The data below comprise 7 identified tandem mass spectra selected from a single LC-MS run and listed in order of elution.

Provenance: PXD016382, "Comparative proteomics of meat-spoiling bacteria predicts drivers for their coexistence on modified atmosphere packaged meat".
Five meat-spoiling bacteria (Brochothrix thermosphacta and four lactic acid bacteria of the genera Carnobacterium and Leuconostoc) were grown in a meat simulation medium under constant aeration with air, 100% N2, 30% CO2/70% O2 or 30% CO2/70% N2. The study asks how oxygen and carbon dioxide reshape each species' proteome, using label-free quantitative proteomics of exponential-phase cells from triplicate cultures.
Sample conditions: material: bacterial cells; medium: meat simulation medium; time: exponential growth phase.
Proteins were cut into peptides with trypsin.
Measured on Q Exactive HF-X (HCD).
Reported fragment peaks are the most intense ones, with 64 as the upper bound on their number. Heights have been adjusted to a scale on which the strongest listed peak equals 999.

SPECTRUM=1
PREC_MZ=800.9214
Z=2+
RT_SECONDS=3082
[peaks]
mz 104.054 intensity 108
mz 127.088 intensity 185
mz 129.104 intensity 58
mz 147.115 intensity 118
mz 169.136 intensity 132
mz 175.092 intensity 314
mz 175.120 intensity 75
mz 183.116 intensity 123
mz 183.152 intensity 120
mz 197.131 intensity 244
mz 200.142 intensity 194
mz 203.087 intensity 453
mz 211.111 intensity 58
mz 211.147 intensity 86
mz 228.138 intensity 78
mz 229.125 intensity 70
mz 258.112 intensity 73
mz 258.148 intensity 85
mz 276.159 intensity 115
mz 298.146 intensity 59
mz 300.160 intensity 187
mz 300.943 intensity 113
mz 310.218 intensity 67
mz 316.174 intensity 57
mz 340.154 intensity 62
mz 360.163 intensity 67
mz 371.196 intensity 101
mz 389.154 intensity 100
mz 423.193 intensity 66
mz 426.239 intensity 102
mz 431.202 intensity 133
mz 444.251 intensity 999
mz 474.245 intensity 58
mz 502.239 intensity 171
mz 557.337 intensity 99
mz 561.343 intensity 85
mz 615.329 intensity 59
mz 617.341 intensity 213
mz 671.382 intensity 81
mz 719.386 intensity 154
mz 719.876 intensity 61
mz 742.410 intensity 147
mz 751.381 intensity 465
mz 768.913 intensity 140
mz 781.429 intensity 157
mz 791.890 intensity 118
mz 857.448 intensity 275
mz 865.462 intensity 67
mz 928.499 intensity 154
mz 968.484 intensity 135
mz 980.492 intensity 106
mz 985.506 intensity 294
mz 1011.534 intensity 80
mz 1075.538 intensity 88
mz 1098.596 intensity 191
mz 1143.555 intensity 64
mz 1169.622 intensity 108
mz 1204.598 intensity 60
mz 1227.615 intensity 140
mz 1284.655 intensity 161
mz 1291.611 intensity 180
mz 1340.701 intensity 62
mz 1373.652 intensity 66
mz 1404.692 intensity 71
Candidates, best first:
#1 VPLSEM(ox)FGYATTLR: 0.90
Molecular formula: C72H113N17O22S
Bond coverage: 8 of 13
Residues whose order the peaks leave open: S4-E5, G8-Y9, A10-L13
Peaks accounted for:
m/z 104.054: imm(M)
m/z 169.136: a2
m/z 175.120: y1
m/z 197.131: b2
m/z 310.218: b3
m/z 561.343: y5
m/z 751.381: y13(2+)
m/z 768.913: precursor-64(2+)
m/z 781.429: y7
m/z 928.499: y8
m/z 1011.534: y9-64
m/z 1075.538: y9
m/z 1227.615: y11-64
m/z 1291.611: y11
m/z 1340.701: y12-64
m/z 1404.692: y12
Probable co-eluting peptide: AMLDALQDANLPAEK, 2+, precursor 800.41. Ions: y1 147.115, b2 203.087, y2 276.159, b3 316.174, b4 431.202, y4 444.251, b5 502.239, y5 557.337, y6 671.382, y8 857.448, y9 985.506, y10 1098.596, y12 1284.655

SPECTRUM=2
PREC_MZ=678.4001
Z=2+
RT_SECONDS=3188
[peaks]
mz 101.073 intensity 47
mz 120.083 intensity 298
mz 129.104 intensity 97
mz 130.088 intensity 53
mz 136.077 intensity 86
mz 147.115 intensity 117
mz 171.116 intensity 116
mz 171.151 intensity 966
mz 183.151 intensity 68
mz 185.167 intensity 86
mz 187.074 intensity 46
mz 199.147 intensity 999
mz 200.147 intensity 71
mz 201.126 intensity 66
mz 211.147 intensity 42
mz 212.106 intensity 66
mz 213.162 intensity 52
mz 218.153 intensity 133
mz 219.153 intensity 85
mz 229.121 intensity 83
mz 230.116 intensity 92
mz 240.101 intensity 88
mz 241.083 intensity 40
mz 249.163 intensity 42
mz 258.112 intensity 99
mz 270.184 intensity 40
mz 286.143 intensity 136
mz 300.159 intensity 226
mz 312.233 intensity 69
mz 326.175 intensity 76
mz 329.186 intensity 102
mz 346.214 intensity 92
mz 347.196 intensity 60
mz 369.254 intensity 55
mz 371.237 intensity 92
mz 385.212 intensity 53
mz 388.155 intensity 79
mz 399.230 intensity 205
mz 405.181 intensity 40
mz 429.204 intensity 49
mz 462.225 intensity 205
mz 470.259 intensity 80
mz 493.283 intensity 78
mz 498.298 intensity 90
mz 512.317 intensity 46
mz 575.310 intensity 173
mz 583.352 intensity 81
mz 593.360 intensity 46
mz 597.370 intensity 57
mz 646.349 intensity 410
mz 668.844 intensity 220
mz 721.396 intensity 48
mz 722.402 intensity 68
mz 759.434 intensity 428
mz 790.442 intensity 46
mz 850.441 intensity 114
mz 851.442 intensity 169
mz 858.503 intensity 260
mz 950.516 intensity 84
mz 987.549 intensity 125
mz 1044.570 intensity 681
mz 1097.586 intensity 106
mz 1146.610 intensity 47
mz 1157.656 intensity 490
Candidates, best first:
#1 VVIGEVIAIDEAK: 0.99
Molecular formula: C61H106N14O20
Bond coverage: 11 of 12
Residues whose order the peaks leave open: none
Peaks accounted for:
m/z 129.104: y1-18
m/z 130.088: y1-17
m/z 147.115: y1
m/z 171.116: int. IG
m/z 171.151: a2
m/z 185.167: int. VI-28
m/z 187.074: int. GE
m/z 199.147: b2
m/z 201.126: y2-17
m/z 213.162: int. VI
m/z 218.153: y2
m/z 229.121: int. EV
m/z 270.184: int. VIG
m/z 286.143: int. GEV
m/z 300.159: int. IGE
m/z 312.233: b3
m/z 329.186: y3-18
m/z 347.196: y3
m/z 369.254: b4
m/z 399.230: int. VIGE
m/z 429.204: int. AIDE
m/z 462.225: y4
m/z 498.298: b5
m/z 575.310: y5
m/z 597.370: b6
m/z 646.349: y6
m/z 759.434: y7
m/z 858.503: y8
m/z 987.549: y9
m/z 1044.570: y10
m/z 1157.656: y11

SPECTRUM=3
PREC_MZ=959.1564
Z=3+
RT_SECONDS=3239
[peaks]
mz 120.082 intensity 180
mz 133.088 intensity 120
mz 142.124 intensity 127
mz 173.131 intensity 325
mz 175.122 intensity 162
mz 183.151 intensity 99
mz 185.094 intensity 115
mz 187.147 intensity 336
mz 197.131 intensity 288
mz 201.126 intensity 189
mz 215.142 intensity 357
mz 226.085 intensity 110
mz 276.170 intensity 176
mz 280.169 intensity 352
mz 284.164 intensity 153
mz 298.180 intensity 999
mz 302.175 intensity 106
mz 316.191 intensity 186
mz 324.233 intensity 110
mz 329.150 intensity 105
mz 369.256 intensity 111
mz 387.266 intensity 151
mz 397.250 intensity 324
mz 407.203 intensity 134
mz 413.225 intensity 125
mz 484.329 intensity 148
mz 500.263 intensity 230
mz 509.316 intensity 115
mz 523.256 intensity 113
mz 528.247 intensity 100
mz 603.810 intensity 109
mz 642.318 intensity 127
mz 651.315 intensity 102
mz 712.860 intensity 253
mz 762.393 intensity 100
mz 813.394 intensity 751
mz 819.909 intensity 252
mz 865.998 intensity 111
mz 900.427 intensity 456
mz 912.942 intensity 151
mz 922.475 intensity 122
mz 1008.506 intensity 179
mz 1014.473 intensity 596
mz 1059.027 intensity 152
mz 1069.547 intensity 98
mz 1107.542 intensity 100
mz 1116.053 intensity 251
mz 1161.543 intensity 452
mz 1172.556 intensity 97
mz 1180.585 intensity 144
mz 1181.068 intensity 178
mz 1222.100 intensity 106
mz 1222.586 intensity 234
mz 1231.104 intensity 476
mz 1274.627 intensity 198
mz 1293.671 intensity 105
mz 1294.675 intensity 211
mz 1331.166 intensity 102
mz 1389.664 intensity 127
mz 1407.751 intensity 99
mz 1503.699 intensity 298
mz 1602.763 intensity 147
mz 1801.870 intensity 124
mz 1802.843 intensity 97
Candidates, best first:
#1 LTTVTENTTIAQVNDLFNSPSESHTR: 0.99
Molecular formula: C121H195N35O46
Bond coverage: 20 of 25
Residues whose order the peaks leave open: L1-T2, T9-I10, A11-Q12, P20-E22
Peaks accounted for:
m/z 120.082: imm(F)
m/z 173.131: int. TV-28
m/z 175.122: y1
m/z 185.094: int. SP
m/z 187.147: a2
m/z 197.131: b2-18
m/z 201.126: int. TV
m/z 215.142: b2
m/z 276.170: y2
m/z 284.164: int. TTV-18
m/z 298.180: b3-18
m/z 302.175: int. TTV
m/z 316.191: b3
m/z 329.150: int. VND
m/z 397.250: b4-18
m/z 407.203: y7(2+)
m/z 413.225: y3
m/z 500.263: y4
m/z 813.394: y7
m/z 900.427: y8
m/z 1008.506: y18(2+)
m/z 1014.473: y9
m/z 1059.027: y19(2+)
m/z 1107.542: y20-17(2+)
m/z 1116.053: y20(2+)
m/z 1161.543: y10
m/z 1180.585: y21(2+)
m/z 1222.100: y22-18(2+)
m/z 1222.586: y22-17(2+)
m/z 1231.104: y22(2+)
m/z 1274.627: y11
m/z 1331.166: y24(2+)
m/z 1389.664: y12
m/z 1503.699: y13
m/z 1602.763: y14
m/z 1801.870: y16

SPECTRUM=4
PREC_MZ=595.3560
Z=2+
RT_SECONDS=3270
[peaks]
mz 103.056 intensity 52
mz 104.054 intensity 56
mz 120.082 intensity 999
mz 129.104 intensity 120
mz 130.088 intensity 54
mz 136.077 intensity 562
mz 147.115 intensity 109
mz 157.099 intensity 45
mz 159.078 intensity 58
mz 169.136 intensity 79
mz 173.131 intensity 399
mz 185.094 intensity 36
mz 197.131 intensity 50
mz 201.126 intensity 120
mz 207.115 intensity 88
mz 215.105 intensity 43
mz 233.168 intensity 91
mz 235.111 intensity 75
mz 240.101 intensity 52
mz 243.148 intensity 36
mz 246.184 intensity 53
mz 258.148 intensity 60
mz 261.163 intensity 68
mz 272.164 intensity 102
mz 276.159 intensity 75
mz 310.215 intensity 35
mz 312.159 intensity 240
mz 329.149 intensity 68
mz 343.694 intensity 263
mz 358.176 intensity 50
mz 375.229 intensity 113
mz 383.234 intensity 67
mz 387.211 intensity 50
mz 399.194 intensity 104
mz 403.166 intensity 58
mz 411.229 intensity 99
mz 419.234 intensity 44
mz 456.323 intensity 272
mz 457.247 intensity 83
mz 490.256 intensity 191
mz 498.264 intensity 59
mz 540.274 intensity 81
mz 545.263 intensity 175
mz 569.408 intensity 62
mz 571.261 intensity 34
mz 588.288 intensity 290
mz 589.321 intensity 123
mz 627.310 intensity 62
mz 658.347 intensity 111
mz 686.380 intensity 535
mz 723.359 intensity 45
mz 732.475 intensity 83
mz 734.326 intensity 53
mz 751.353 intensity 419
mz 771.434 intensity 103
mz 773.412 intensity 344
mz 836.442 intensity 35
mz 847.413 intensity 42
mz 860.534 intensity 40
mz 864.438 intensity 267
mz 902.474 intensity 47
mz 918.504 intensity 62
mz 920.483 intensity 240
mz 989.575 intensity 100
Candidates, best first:
#1 SIEQYLPIVK: 0.90
Molecular formula: C56H92N12O16
Bond coverage: 7 of 9
Residues whose order the peaks leave open: S1-I2, P7-I8
Peaks accounted for:
m/z 129.104: y1-18
m/z 130.088: y1-17
m/z 136.077: imm(Y)
m/z 147.115: y1
m/z 173.131: a2
m/z 201.126: b2
m/z 246.184: y2
m/z 310.215: int. PIV
m/z 312.159: b3-18
m/z 456.323: y4
m/z 569.408: y5
m/z 732.475: y6
m/z 860.534: y7
m/z 989.575: y8
Probable co-eluting peptide: KNDVMYLFSPVDVEK, 3+, precursor 595.31. Ions: b2 243.148, y2 276.159, b3 358.176, y3 375.229, b4 457.247, y4 490.256, b5 588.288, y6 686.380, b6 751.353, y7 773.412, b7 864.438, y8 920.483

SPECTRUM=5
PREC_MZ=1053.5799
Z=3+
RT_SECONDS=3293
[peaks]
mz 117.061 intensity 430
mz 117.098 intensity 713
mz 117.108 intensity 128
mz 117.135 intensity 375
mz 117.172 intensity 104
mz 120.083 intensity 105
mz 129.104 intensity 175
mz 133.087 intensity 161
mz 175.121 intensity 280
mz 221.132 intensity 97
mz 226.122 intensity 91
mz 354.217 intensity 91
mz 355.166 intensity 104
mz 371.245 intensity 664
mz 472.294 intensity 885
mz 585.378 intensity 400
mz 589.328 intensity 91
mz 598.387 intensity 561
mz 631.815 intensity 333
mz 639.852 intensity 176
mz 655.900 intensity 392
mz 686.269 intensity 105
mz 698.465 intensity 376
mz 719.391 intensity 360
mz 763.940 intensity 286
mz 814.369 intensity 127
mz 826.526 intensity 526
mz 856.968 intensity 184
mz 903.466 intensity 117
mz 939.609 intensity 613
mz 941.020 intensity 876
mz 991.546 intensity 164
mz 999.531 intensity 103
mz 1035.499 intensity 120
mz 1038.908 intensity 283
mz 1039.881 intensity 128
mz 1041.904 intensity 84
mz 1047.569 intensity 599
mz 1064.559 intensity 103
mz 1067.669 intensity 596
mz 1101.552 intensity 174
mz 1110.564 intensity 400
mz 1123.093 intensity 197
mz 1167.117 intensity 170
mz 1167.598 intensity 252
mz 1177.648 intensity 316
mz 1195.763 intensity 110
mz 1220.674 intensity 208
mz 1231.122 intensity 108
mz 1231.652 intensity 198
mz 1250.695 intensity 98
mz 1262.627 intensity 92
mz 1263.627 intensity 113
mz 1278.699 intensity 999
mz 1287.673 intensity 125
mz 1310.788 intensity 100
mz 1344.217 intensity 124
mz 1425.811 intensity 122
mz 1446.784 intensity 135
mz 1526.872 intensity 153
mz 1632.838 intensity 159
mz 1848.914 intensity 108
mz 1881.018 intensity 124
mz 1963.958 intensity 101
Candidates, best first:
#1 FTSNLRPFTLTPAGETDDKQLQLITPVR: 0.99
Molecular formula: C141H228N38O44
Bond coverage: 17 of 27
Residues whose order the peaks leave open: F1-R6, P7-T9, P12-A13, G14-E15, P26-V27
Peaks accounted for:
m/z 120.083: imm(F)
m/z 175.121: y1
m/z 221.132: a2
m/z 226.122: int. PAG
m/z 354.217: y3-17
m/z 355.166: int. PAGE
m/z 371.245: y3
m/z 472.294: y4
m/z 585.378: y5
m/z 589.328: b10(2+)
m/z 598.387: y10(2+)
m/z 639.852: b11(2+)
m/z 655.900: y11(2+)
m/z 698.465: y6
m/z 719.391: b6
m/z 763.940: y13(2+)
m/z 826.526: y7
m/z 856.968: y15(2+)
m/z 939.609: y8
m/z 941.020: y17(2+)
m/z 991.546: y18(2+)
m/z 1047.569: precursor-18(3+)
m/z 1064.559: b9
m/z 1067.669: y9
m/z 1101.552: b20-18(2+)
m/z 1110.564: b20(2+)
m/z 1167.117: b21(2+)
m/z 1177.648: b10
m/z 1195.763: y10
m/z 1220.674: y22(2+)
m/z 1231.122: b22(2+)
m/z 1250.695: a11
m/z 1278.699: b11
m/z 1287.673: b23(2+)
m/z 1310.788: y11
m/z 1344.217: b24(2+)
m/z 1425.811: y12
m/z 1446.784: b13
m/z 1526.872: y13
m/z 1632.838: b15
m/z 1848.914: b17
m/z 1881.018: y17
m/z 1963.958: b18

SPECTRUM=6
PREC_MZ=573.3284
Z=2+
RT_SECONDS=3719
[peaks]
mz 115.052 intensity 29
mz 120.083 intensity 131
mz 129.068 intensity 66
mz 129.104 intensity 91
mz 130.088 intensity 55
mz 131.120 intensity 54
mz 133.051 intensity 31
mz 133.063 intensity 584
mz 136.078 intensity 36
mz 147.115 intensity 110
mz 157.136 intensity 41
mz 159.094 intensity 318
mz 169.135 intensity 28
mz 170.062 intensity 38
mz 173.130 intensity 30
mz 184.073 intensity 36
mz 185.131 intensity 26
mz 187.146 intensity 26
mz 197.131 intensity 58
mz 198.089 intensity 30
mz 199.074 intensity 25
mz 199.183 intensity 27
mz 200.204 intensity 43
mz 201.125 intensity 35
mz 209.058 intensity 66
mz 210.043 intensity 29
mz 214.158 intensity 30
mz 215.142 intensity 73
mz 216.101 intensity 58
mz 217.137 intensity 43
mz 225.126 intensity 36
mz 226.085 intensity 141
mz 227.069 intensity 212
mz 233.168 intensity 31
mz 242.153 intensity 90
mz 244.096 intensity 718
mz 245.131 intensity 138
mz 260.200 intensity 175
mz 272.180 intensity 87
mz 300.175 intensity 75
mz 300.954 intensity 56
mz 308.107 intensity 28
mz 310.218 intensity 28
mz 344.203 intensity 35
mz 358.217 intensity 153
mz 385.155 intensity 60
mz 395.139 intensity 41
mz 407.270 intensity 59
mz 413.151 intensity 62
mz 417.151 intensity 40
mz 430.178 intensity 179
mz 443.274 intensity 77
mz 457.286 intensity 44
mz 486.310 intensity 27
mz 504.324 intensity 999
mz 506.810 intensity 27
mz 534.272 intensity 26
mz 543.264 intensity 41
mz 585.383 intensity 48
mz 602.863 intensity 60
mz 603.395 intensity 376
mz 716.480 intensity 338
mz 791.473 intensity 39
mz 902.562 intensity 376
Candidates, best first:
#1 DQWIVPFLK: 0.99
Molecular formula: C57H84N12O13
Bond coverage: 7 of 8
Residues whose order the peaks leave open: D1-Q2
Peaks accounted for:
m/z 120.083: imm(F)
m/z 129.104: y1-18
m/z 130.088: y1-17
m/z 147.115: y1
m/z 159.094: imm(W)
m/z 169.135: int. VP-28
m/z 197.131: int. VP
m/z 216.101: a2
m/z 217.137: int. PF-28
m/z 226.085: b2-18
m/z 227.069: b2-17
m/z 244.096: b2
m/z 245.131: int. PF
m/z 260.200: y2
m/z 272.180: int. WI-28
m/z 300.175: int. WI
m/z 310.218: int. IVP
m/z 344.203: int. VPF
m/z 358.217: int. PFL
m/z 407.270: y3
m/z 413.151: b3-17
m/z 430.178: b3
m/z 443.274: y7-17(2+)
m/z 457.286: int. IVPF
m/z 486.310: y4-18
m/z 504.324: y4
m/z 543.264: b4
m/z 603.395: y5
m/z 716.480: y6
m/z 902.562: y7

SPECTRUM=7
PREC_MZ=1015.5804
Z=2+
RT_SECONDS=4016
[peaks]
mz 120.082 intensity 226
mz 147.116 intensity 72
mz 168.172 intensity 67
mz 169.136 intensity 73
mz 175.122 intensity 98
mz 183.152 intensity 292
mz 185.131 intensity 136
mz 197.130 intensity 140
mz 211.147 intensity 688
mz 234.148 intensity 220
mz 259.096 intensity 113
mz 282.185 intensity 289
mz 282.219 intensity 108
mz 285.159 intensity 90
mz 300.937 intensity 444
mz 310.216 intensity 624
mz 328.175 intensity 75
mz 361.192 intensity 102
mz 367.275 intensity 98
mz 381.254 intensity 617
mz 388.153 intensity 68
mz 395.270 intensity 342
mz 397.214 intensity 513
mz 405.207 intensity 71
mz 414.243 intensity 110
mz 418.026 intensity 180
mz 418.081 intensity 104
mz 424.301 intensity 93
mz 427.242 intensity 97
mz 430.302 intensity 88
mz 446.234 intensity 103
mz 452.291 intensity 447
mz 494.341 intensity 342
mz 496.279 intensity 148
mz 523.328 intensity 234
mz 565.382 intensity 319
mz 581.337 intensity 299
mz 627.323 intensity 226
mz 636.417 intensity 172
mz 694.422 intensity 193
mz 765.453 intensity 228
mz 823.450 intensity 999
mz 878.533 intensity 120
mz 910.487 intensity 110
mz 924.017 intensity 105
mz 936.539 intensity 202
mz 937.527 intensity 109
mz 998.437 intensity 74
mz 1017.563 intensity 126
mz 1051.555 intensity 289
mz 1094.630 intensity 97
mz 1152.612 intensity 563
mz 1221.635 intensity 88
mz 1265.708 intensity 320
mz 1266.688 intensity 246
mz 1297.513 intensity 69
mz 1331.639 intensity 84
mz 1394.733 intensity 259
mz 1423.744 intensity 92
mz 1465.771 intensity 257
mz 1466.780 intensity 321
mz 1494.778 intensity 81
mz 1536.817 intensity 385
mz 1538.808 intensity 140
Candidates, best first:
#1 ALPLVAAEITDIPVMVYSK: 0.99
Molecular formula: C94H156N20O27S
Bond coverage: 16 of 18
Residues whose order the peaks leave open: A1-L2, P13-V14
Peaks accounted for:
m/z 147.116: y1
m/z 169.136: int. PV-28
m/z 183.152: int. LP-28
m/z 185.131: b2
m/z 197.130: int. PV
m/z 211.147: int. LP
m/z 234.148: y2
m/z 282.185: b3
m/z 310.216: int. PLV
m/z 328.175: int. PVM
m/z 367.275: a4
m/z 381.254: int. PLVA
m/z 395.270: b4
m/z 397.214: y3
m/z 427.242: int. PVMV
m/z 452.291: int. PLVAA
m/z 494.341: b5
m/z 496.279: y4
m/z 565.382: b6
m/z 581.337: int. PLVAAE
m/z 627.323: y5
m/z 636.417: b7
m/z 765.453: b8
m/z 823.450: y7
m/z 878.533: b9
m/z 936.539: y8
m/z 1051.555: y9
m/z 1094.630: b11
m/z 1152.612: y10
m/z 1265.708: y11
m/z 1394.733: y12
m/z 1465.771: y13
m/z 1466.780: y13+i
m/z 1536.817: y14